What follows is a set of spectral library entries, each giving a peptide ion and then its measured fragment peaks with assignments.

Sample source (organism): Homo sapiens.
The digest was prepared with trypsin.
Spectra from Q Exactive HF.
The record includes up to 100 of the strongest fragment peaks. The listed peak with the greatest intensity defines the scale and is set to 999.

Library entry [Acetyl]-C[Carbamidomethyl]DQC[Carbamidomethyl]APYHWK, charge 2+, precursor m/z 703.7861
110.0718 295 immonium H
112.0872 34
119.0820 533
120.0812 63
129.0668 62
129.1028 215 y1-H2O
130.0869 75 y1-NH3
133.0431 74 immonium C(cam)
136.0763 127 immonium Y
147.1135 130 y1
158.0927 36
159.0922 64 immonium W
175.0543 144 a1
175.1197 334
178.0504 40
181.0616 54
186.0875 36
195.0770 203
197.1295 53
199.0718 42
202.1193 81
209.0564 130
212.1041 72
214.1549 40
226.1183 41
227.0663 84
228.1346 33
230.1146 745
237.1244 69
262.0834 135
272.0713 40
280.0941 195
300.0660 86 b2-H2O
304.1631 196
318.0771 70 b2
324.1485 58
333.1937 132 y2
335.1025 103
398.1830 109 PYH internal
424.2261 37
446.1361 109 b3
463.1604 35
470.2551 142 y3
491.2831 59
515.1609 48
536.7387 37 y8-NH3++
539.2863 141
546.2900 69
584.2612 36 PYHW internal
585.2431 44
586.1934 37
588.2656 37
606.1627 43 b4
631.3032 75
633.3145 34 y4
663.2995 82
675.3245 37
685.2765 142
686.2703 64
687.8406 86
719.8422 76
730.3694 311 y5
751.8706 62
762.3643 36
770.3309 42
783.8742 46
795.3865 256
799.4001 33
801.4078 155 y6
827.3848 147
843.4086 41
843.8951 98
852.4080 779
855.9359 35
857.8890 58
875.4014 39
875.8968 60
884.4086 317
889.8996 46
899.9472 33
900.4437 92
908.9512 999
932.4370 49
940.9509 407
941.9398 39
944.4119 34 y7-NH3
961.4427 147 y7
964.4731 125
972.9732 33
996.4784 52
996.9576 34
1005.4960 47
1072.4757 108 y8-NH3
1073.4624 35
1089.4950 57 y8
1105.4902 162
1169.4886 74
1204.5211 52 y9
1271.5945 34
1400.6600 40
Estimated confidence: probable

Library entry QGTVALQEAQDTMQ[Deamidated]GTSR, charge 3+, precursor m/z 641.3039
110.0717 515
115.0868 19
116.6240 18
120.0812 66
127.4081 22
129.0664 28
129.1027 66
130.0866 16
136.0762 156
138.0665 19
143.1182 16
147.1133 27
155.0821 17
157.1339 27
158.0928 28 a2
173.1291 27
175.1196 170 y1
183.0770 17
185.1307 18
186.0882 14 b2
197.1297 19
199.1086 83
199.1812 14
200.1037 28
201.1248 18
215.1400 35
227.1034 126
235.1200 273
240.1348 18
241.0825 22
242.1508 31
244.0937 16
244.1674 15
254.1513 16
258.1093 37
262.1520 23 y2
269.1261 18 b3-H2O
271.1779 20
283.1457 19
285.6665 14
287.1365 18 b3
288.2038 17
311.1354 18
323.1739 26
329.1883 18
341.1865 27
346.1521 187
358.1543 15
359.1572 24
364.1607 14
368.1958 23 b4-H2O
369.1769 45 b4-NH3
390.1655 40
401.2886 17
420.2220 111 y4
439.2346 39 b5-H2O
440.2190 52 b5-NH3
457.2444 54 b5
461.2042 33
503.2996 21
503.7171 22 y9-H2O++
531.2568 17 y5-H2O
549.2651 104 y5
552.3239 37 b6-H2O
553.3155 21
560.2734 17
570.3346 21 b6
573.8330 127
587.3903 91
602.3647 18
624.3496 36
633.3563 999
673.4025 24
679.3184 15
680.2948 84
686.4598 87
698.3922 23 b7
757.4963 138
781.3533 118 y7
809.4158 24 b8-H2O
827.4329 15 b8
865.4176 24
873.4039 15
878.3612 23 y8-H2O
896.3828 122 y8
898.4017 15
920.5605 389
925.4711 14
978.5102 27
1006.4342 16 y9-H2O
1007.4175 42 y9-NH3
1024.4365 89 y9
1031.6046 21
1040.5094 14
1049.6030 346
1091.5825 18
1095.4816 52 y10
1146.6562 457
1206.5238 18 y11-H2O
1224.5259 32 y11
Estimated confidence: confident